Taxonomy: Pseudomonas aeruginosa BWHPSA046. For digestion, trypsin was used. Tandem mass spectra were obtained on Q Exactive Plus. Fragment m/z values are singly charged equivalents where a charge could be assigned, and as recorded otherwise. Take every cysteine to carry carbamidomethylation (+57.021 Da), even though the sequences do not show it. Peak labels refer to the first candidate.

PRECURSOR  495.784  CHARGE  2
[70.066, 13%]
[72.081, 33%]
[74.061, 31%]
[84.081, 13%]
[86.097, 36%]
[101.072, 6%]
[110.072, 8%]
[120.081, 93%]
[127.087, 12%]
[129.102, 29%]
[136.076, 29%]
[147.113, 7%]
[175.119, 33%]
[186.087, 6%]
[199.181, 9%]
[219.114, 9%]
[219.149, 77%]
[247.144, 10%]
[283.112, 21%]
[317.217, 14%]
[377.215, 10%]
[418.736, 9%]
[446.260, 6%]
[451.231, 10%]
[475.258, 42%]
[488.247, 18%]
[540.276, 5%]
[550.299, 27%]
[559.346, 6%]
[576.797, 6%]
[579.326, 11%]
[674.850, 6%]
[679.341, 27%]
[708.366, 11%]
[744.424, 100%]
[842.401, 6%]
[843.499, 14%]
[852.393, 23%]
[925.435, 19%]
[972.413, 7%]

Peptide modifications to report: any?
No modifications to list.

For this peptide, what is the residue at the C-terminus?
K (lysine).

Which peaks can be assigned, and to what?
imm. V (72.08), imm. K-NH3 (84.08), imm. L/I (86.10), imm. Q (101.07), imm. F (120.08), y_1-H2O (129.10), y_1 (147.11), int GQ (186.09), a_2 (219.15), b_2 (247.14), y_3 (317.22), y_4 (446.26), y_5 (559.35), y_7 (744.42), y_8 (843.50)

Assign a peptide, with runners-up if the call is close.
FVGQLEGLK
Confidence: 99%
Could also be: none close

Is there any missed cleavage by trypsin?
None present.